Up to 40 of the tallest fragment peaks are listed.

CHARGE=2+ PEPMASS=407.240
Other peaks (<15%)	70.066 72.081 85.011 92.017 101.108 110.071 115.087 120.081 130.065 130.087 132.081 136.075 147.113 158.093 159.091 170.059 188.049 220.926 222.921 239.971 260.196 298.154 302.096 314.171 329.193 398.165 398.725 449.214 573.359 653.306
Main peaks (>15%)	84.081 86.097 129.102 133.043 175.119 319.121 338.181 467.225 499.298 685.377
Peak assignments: 175.119 y(1), 329.193 y(3), 499.298 y(5), 685.377 y(6), 158.093 y(1)-NH3, 298.154 b(2)-NH3, 101.108 a(1), 398.725 prec-NH3^2, 70.066 P immonium, 84.081 K-NH3 immonium, 86.097 L/I immonium, 159.091 W immonium
Proposed peptide: KWGLGPR, very strong
PTMs: none; Share of listed intensity explained: 40%; Residues whose order the peaks leave open: G3-L4, G5-P6

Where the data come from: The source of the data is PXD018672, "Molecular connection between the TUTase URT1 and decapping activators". Species of origin: Arabidopsis thaliana. Cleaved with trypsin.